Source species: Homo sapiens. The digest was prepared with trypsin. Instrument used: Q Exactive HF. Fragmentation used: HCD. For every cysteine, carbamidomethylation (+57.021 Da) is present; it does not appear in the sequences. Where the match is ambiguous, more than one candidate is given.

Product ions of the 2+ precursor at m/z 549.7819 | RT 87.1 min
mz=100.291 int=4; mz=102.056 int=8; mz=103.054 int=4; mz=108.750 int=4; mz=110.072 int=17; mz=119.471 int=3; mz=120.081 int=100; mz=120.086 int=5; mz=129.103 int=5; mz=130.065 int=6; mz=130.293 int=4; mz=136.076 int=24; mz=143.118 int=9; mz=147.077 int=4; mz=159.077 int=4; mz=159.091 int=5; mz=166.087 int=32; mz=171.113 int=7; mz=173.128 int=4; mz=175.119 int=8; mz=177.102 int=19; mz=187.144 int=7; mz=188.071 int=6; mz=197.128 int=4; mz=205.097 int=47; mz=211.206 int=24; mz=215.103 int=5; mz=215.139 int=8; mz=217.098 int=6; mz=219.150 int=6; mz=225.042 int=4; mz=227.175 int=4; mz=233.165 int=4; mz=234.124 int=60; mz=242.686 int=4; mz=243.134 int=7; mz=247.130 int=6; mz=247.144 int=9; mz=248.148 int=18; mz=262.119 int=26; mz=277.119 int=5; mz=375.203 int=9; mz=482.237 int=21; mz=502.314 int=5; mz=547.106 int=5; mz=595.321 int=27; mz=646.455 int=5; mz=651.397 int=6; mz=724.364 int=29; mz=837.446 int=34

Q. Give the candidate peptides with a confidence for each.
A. NFLEIGYSR
Confidence: 99%
Competing matches: -

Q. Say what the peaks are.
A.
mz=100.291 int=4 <none>; mz=102.056 int=8 <imm. E>; mz=103.054 int=4 <none>; mz=108.750 int=4 <none>; mz=110.072 int=17 <none>; mz=119.471 int=3 <none>; mz=120.081 int=100 <imm. F>; mz=120.086 int=5 <none>; mz=129.103 int=5 <none>; mz=130.065 int=6 <none>; mz=130.293 int=4 <none>; mz=136.076 int=24 <imm. Y>; mz=143.118 int=9 <int(IG-28)>; mz=147.077 int=4 <none>; mz=159.077 int=4 <none>; mz=159.091 int=5 <none>; mz=166.087 int=32 <none>; mz=171.113 int=7 <int(IG)>; mz=173.128 int=4 <none>; mz=175.119 int=8 <y1>; mz=177.102 int=19 <none>; mz=187.144 int=7 <none>; mz=188.071 int=6 <none>; mz=197.128 int=4 <none>; mz=205.097 int=47 <none>; mz=211.206 int=24 <none>; mz=215.103 int=5 <none>; mz=215.139 int=8 <int(LE-28)>; mz=217.098 int=6 <none>; mz=219.150 int=6 <none>; mz=225.042 int=4 <none>; mz=227.175 int=4 <none>; mz=233.165 int=4 <none>; mz=234.124 int=60 <a2>; mz=242.686 int=4 <none>; mz=243.134 int=7 <int(LE)>; mz=247.130 int=6 <none>; mz=247.144 int=9 <none>; mz=248.148 int=18 <none>; mz=262.119 int=26 <b2>; mz=277.119 int=5 <none>; mz=375.203 int=9 <b3>; mz=482.237 int=21 <y4>; mz=502.314 int=5 <none>; mz=547.106 int=5 <none>; mz=595.321 int=27 <y5>; mz=646.455 int=5 <none>; mz=651.397 int=6 <none>; mz=724.364 int=29 <y6>; mz=837.446 int=34 <y7>

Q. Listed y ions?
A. y1, y4, y5, y6 and y7.